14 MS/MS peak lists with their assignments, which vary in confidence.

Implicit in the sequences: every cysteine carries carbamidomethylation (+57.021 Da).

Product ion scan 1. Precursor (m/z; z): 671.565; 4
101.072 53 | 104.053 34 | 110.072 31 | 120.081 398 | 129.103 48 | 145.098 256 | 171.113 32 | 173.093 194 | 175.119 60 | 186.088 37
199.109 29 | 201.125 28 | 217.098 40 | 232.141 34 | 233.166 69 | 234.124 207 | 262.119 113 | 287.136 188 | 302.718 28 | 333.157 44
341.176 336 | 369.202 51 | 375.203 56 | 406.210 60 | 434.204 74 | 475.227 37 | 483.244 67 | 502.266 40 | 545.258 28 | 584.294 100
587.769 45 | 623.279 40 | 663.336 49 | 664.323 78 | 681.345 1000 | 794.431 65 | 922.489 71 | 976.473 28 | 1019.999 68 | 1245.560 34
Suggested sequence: TANFLSGSSRPQS[Phospho]SGGFGAIPTNHGR
Reliability: 0.25
Could also be: TANFLSGSSRPQSS[Phospho]GGFGAIPTNHGR (prob. 0.25); TANFLSGS[Phospho]SRPQSSGGFGAIPTNHGR (prob. 0.20); TANFLSGSS[Phospho]RPQSSGGFGAIPTNHGR (prob. 0.20)
Same sequence; the site is what is uncertain.
Fragment annotation for the leading candidate:
101.072	immonium Q
110.072	immonium H
120.081	immonium F
145.098	a2
171.113	int(PT-CO)
173.093	b2
175.119	y1
186.088	int(AN)
199.109	int(PT)
201.125	int(LS)
232.141	y2
234.124	int(NF-CO)
262.119	int(NF)
287.136	b3
333.157	int(ANF)
341.176	y6(2+)
369.202	y3
375.203	int(NFL)
406.210	a4
434.204	b4
483.244	y4
584.294	y5
663.336	y6-H2O
664.323	y6-NH3
681.345	y6
794.431	y7
922.489	y9
976.473	y20-H3PO4(2+)
1019.999	y21-H3PO4(2+)

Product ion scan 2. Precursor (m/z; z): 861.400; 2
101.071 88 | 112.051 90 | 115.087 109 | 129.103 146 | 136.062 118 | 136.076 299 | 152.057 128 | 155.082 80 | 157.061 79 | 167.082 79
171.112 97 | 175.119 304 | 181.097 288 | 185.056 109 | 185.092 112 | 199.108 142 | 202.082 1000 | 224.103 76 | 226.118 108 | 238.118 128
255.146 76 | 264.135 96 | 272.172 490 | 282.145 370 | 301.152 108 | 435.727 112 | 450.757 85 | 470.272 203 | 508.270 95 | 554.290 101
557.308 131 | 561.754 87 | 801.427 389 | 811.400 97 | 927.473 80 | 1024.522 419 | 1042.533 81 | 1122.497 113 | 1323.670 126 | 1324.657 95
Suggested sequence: SNVPTTPGS[Phospho]PFSPTPR
Reliability: 0.99
Calculated monoisotopic mass: 1720.7822 Da; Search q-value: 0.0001
Fragment annotation:
155.082	int(PG)
167.082	int(SP-H2O)
171.112	int(PT-CO)
175.119	y1
181.097	int(PT-H2O)
185.056	b2-NH3
185.092	int(SP)
199.108	int(PT)
202.082	b2
255.146	y2-NH3
272.172	y2
301.152	b3
435.727	y8-H3PO4(2+)
470.272	y4
557.308	y5
561.754	y10(2+)
801.427	y7
927.473	y9-H3PO4
1024.522	y10-H3PO4
1122.497	y10
1323.670	y13-H3PO4

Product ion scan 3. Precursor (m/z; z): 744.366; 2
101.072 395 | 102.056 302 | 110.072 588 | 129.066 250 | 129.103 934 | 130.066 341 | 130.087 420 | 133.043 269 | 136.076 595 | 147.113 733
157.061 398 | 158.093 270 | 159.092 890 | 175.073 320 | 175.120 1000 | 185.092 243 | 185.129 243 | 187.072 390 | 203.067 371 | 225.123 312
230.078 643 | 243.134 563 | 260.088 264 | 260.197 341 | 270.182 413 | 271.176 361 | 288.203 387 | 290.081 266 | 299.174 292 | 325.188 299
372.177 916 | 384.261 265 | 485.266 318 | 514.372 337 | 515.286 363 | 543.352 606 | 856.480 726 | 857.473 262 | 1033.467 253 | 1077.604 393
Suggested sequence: NDSSLDPSEPSLVK
Reliability: 0.90
Calculated monoisotopic mass: 1486.7151 Da; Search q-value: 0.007
Fragment annotation:
102.056	immonium E
129.103	y1-H2O
130.087	y1-NH3
147.113	y1
230.078	b2
543.352	y5
856.480	y8

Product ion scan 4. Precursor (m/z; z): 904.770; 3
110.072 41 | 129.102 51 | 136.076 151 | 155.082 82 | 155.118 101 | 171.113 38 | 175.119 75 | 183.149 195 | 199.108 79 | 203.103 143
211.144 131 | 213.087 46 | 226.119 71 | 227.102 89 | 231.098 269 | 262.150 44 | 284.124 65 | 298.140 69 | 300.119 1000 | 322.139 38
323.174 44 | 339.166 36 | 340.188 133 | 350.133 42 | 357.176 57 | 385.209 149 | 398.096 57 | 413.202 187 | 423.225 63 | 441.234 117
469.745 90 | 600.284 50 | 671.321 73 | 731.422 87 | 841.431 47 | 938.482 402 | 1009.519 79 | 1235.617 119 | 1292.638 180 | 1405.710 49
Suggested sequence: TES[Phospho]IPIETPTSALGPEAPGLANSHSR
Reliability: 0.75
Could also be: TESIPIET[Phospho]PTSALGPEAPGLANSHSR (prob. 0.10)
Same sequence; the site is what is uncertain.
Fragment annotation for the leading candidate:
110.072	immonium H
155.082	int(GP)
171.113	int(LG)
175.119	y1
183.149	int(IP-CO)
199.108	int(TP)
203.103	a2
211.144	int(IP)
213.087	b2-H2O
226.119	int(APG)
227.102	int(PE)
231.098	b2
262.150	y2
284.124	int(GPE)
298.140	int(PEA)
300.119	b3-H3PO4
340.188	int(PIE)
357.176	int(PTSA)
398.096	b3
413.202	b4-H3PO4
441.234	int(PIET)
469.745	y9(2+)
600.284	y5
671.321	y6
841.431	y8
938.482	y9
1009.519	y10
1235.617	y12
1292.638	y13
1405.710	y14

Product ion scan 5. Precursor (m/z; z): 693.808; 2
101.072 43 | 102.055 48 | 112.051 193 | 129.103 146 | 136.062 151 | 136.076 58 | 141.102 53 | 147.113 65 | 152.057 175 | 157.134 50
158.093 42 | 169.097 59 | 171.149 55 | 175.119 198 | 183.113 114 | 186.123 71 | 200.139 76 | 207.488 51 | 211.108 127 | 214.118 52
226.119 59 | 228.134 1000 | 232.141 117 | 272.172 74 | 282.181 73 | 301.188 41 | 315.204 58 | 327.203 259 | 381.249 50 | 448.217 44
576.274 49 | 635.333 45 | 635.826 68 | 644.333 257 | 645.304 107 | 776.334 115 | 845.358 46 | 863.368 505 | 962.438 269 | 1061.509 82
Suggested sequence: LNVVSMS[Phospho]QSEGR
Reliability: 0.95
Calculated monoisotopic mass: 1385.6010 Da; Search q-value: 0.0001
Fragment annotation:
101.072	immonium Q
102.055	immonium E
158.093	y1-NH3
175.119	y1
186.123	int(NV-CO)
200.139	a2
211.108	b2-NH3
214.118	int(NV)
228.134	b2
232.141	y2
327.203	b3
448.217	y4
576.274	y5
776.334	y7-H3PO4
863.368	y8-H3PO4
962.438	y9-H3PO4
1061.509	y10-H3PO4

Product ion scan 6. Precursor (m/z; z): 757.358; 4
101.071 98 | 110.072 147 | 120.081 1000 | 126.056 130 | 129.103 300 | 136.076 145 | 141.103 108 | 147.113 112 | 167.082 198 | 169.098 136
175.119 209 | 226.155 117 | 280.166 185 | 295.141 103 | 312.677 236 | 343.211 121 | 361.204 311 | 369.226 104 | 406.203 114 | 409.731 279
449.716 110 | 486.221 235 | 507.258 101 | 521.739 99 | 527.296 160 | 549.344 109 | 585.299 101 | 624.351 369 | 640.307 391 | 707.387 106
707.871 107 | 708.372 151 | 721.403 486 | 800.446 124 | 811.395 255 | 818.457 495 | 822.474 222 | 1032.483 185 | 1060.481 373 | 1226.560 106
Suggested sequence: HRDS[Phospho]ASSFTAPSPPTAASFVNPPPPSPAR
Reliability: 0.25
Could also be: HRDSAS[Phospho]SFTAPSPPTAASFVNPPPPSPAR (prob. 0.25); HRDSASS[Phospho]FTAPSPPTAASFVNPPPPSPAR (prob. 0.20); HRDSASSFT[Phospho]APSPPTAASFVNPPPPSPAR (prob. 0.05); anything else (prob. 0.25)
Same sequence; the site is what is uncertain.
Fragment annotation for the leading candidate:
110.072	immonium H
120.081	immonium F
141.103	int(AP-CO)
169.098	int(AP)
175.119	y1
312.677	y6(2+)
343.211	y3
361.204	y7(2+)
409.731	y8(2+)
486.221	b9-H3PO4(2+)
521.739	b10-H3PO4(2+)
527.296	y5
624.351	y6
721.403	y7
800.446	y8-H2O
818.457	y8
1226.560	b12-H3PO4

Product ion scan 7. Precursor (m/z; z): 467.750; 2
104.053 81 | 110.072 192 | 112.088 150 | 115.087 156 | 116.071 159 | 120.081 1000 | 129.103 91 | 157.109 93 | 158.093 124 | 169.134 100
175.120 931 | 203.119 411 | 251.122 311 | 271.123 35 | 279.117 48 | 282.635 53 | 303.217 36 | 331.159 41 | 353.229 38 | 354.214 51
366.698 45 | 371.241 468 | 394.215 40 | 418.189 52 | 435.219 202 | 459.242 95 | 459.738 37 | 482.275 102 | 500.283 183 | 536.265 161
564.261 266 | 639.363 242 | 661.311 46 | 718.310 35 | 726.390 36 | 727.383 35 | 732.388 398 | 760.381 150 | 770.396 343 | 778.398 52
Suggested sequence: FMREPVR
Reliability: 0.99
Calculated monoisotopic mass: 933.4855 Da; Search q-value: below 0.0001
Fragment annotation:
104.053	immonium M
112.088	immonium R-NH3
120.081	immonium F
157.109	y1-H2O
158.093	y1-NH3
175.120	y1
251.122	a2
279.117	b2
282.635	b4(2+)
331.159	b5(2+)
353.229	y3-H2O
354.214	y3-NH3
371.241	y3
394.215	y6(2+)
418.189	b3-NH3
435.219	b3
459.242	parent-NH3(2+)
482.275	y4-H2O
500.283	y4
536.265	a4
564.261	b4
639.363	y5-NH3
661.311	b5
732.388	a6
760.381	b6
770.396	y6-NH3

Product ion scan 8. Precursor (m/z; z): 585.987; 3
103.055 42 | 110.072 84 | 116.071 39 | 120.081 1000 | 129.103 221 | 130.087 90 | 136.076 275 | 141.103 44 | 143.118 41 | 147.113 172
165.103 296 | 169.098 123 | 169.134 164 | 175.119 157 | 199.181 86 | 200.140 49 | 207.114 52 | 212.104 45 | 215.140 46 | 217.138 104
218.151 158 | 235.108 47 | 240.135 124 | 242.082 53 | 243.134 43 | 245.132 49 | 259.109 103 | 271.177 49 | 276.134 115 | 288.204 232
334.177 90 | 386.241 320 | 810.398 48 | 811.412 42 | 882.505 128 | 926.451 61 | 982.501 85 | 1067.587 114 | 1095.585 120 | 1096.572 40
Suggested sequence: FQTALEREPNALPAAK
Reliability: 0.90
Calculated monoisotopic mass: 1754.9315 Da; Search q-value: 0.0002
Fragment annotation:
120.081	immonium F
129.103	y1-H2O
130.087	y1-NH3
147.113	y1
200.140	y2-H2O
218.151	y2
240.135	int(PAA)
259.109	b2-NH3
271.177	y3-H2O
276.134	b2
386.241	y4

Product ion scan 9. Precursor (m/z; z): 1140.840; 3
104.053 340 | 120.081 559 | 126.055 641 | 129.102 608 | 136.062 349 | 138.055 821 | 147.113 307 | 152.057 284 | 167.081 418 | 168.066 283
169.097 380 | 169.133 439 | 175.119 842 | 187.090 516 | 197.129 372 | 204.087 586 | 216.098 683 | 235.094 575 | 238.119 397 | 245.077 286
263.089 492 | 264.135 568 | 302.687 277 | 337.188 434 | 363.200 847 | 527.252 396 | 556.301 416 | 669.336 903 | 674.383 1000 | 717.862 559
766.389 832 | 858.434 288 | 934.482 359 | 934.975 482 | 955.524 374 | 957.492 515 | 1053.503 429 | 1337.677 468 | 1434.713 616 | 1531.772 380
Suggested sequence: MMSQSSEASTSSVAAPVAS[Phospho]PPPPADVSTNPFHR
Reliability: 0.85
Could also be: anything else (prob. 0.15)
Calculated monoisotopic mass: 3419.5163 Da
Fragment annotation:
104.053	immonium M
120.081	immonium F
169.097	int(AP)
169.133	int(PV-CO)
175.119	y1
197.129	int(PV)
216.098	int(SQ)
235.094	a2
245.077	b2-H2O
263.089	b2
556.301	y4
669.336	y12(2+)
717.862	y13(2+)
766.389	y14(2+)
934.482	y18-H3PO4(2+)
957.492	y8
1434.713	y13
1531.772	y14

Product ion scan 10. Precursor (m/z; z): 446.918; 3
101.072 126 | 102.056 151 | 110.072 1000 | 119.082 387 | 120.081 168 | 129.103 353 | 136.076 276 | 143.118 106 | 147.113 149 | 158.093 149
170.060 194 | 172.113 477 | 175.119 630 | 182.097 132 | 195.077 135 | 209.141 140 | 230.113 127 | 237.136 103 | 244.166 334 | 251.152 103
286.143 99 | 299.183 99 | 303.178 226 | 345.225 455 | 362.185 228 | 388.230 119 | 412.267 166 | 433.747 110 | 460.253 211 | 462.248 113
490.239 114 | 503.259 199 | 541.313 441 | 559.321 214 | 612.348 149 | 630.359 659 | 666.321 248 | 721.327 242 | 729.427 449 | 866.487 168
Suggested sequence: RAALEAADPSLPK
Reliability: 0.90
Calculated monoisotopic mass: 1337.7303 Da; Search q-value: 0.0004
Fragment annotation:
102.056	immonium E
129.103	y1-H2O
147.113	y1
244.166	y2
299.183	b3
412.267	b4
541.313	b5
612.348	b6

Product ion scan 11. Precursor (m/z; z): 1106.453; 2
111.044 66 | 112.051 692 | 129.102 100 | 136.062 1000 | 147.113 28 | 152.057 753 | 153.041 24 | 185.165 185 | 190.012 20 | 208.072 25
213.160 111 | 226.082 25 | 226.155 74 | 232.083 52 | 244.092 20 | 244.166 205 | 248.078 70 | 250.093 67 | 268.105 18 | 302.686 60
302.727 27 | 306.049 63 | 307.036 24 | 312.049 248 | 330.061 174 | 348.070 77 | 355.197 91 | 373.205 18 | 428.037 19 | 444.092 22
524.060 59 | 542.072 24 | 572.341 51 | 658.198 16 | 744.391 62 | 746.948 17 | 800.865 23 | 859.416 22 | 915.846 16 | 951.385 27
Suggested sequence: VIAGDDDS[Phospho]DQEQDGDAKEPK
Reliability: 0.90
Calculated monoisotopic mass: 2210.8852 Da; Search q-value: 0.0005
Fragment annotation:
129.102	y1-H2O
147.113	y1
185.165	a2
213.160	b2
226.155	y2-H2O
244.166	y2
355.197	y3-H2O
373.205	y3
572.341	y5
744.391	y7
859.416	y8
951.385	y18-H3PO4(2+)

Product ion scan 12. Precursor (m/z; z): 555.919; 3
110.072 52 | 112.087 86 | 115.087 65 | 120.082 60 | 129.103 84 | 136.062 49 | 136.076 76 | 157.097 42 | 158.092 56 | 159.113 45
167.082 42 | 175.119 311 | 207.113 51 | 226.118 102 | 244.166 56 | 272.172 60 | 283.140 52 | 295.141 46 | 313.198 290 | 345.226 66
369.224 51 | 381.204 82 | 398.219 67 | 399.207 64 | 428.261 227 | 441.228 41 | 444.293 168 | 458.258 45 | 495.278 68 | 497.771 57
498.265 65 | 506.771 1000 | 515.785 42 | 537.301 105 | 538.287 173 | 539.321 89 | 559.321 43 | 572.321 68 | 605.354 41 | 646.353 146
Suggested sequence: S[Phospho]PQSPQESVSDVGLR
Reliability: 0.85
Could also be: SPQS[Phospho]PQESVSDVGLR (prob. 0.10)
Same sequence; the site is what is uncertain.
Calculated monoisotopic mass: 1664.7407 Da
Fragment annotation for the leading candidate:
112.087	immonium R-NH3
158.092	y1-NH3
167.082	b2-H3PO4
175.119	y1
295.141	b3-H3PO4
345.226	y3
444.293	y4
559.321	y5
646.353	y6

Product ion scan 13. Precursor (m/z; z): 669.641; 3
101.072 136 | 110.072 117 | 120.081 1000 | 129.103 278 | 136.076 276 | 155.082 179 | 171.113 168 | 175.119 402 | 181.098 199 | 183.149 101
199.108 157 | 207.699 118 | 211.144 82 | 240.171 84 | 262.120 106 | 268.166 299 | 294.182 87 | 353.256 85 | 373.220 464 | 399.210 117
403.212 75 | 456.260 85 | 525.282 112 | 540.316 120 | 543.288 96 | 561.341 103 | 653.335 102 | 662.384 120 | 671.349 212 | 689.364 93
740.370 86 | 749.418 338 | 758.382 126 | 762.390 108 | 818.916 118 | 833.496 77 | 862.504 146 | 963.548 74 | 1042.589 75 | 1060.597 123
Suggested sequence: LPGIMSYFNQSGAST[Phospho]PTR
Reliability: 0.90
Could also be: LPGIMSYFNQSGAS[Phospho]TPTR (prob. 0.10)
Same sequence; the site is what is uncertain.
Calculated monoisotopic mass: 2005.8969 Da
Fragment annotation for the leading candidate:
101.072	immonium Q
120.081	immonium F
136.076	immonium Y
155.082	int(PG)
171.113	int(GI)
175.119	y1
181.098	int(PT-H2O)
183.149	a2
199.108	int(PT)
211.144	b2
240.171	a3
262.120	int(FN)
268.166	b3
373.220	y3
399.210	int(PGIM)
456.260	y4-H3PO4
543.288	y5-H3PO4
671.349	y7-H3PO4
758.382	y8-H3PO4
762.390	b7

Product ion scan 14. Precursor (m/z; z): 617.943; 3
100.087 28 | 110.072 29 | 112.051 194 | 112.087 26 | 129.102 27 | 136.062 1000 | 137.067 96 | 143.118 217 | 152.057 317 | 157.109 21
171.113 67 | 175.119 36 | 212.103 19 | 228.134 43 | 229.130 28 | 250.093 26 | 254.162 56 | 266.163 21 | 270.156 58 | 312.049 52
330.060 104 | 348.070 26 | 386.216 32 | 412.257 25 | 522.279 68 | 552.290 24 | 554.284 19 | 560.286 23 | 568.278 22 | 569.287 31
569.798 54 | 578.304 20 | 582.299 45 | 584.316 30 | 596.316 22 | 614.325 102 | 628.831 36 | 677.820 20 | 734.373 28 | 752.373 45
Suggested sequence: AVGATPAAHKS[Phospho]S[Phospho]PPSASR
Reliability: 0.65
Could also be: AVGAT[Phospho]PAAHKSS[Phospho]PPSASR (prob. 0.15); anything else (prob. 0.20)
Same sequence; the site is what is uncertain.
Fragment annotation for the leading candidate:
110.072	immonium H
112.087	immonium R-NH3
143.118	a2
157.109	y1-H2O
171.113	b2
175.119	y1
228.134	b3
596.316	y6-H2O
614.325	y6
677.820	y13-H3PO4(2+)

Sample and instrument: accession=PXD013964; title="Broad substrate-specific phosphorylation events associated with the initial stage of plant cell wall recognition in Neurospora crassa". The material is from Neurospora crassa. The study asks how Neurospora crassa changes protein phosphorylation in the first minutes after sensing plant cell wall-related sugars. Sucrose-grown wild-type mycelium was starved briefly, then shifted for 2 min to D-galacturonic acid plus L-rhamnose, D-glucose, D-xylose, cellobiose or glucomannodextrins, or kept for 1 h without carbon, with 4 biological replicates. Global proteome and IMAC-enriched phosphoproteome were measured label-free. Digest: trypsin. Instrument for these spectra: Q Exactive.